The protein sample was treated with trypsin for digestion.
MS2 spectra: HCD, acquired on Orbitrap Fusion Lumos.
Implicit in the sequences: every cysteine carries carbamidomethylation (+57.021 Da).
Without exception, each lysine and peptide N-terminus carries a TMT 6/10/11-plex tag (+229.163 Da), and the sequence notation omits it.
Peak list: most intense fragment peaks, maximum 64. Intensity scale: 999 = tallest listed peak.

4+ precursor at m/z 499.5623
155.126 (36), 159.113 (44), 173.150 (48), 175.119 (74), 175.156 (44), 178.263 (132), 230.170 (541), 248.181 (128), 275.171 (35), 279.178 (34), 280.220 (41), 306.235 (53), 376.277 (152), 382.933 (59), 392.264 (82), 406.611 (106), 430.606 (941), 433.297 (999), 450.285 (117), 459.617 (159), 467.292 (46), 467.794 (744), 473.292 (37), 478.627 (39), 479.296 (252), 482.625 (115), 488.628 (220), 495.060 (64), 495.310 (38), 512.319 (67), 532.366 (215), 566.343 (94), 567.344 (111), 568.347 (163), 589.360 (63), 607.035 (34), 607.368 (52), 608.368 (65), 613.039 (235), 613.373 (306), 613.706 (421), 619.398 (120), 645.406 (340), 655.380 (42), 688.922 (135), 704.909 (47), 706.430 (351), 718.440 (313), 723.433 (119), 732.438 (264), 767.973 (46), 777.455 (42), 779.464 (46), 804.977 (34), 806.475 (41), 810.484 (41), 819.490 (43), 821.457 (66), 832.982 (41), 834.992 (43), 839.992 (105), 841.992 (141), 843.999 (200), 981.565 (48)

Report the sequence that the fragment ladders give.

The precursor at m/z 499.5623, charge 4+, has a neutral mass of 1994.220 Da.

Reading the y ions from the C-terminus, with water plus a proton (19.018) as the start:
y1 376.277: +357.259 = K(+229.16)
y2 433.297: +57.020 = G
y3 532.366: +99.069 = V
y4 619.398: +87.032 = S
y5 706.430: +87.032 = S
y6 821.457: +115.027 = D
Delta mass, final y ion to intact peptide (MH+): 1173.77 = a gap of unknown composition

Reading, N- to C-terminus: [1173.77 Da]DSSVGK (unresolved stretches are given as masses).

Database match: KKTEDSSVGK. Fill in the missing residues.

- [TMT6plex]-K[TMT6plex]K[TMT6plex]TE: calculated 1173.769, observed 1173.77
Calculated mass 1994.218 Da; observed 1994.220 Da.

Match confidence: 99%
Fragment matches:
m/z 433.297: y2
m/z 430.606: b5 3+
m/z 230.170: intact tag
m/z 706.430: y5
m/z 645.406: b5 2+
m/z 732.438: b7 2+
m/z 488.628: b7 3+
m/z 532.366: y3
m/z 459.617: b6 3+
m/z 376.277: y1
m/z 688.922: b6 2+
m/z 619.398: y4
m/z 723.433: b7-H2O 2+
m/z 392.264: b4 3+
m/z 821.457: y6
m/z 495.060: parent-H2O 4+
m/z 704.909: y9 2+
m/z 810.484: b9 2+
m/z 495.310: parent-NH3 4+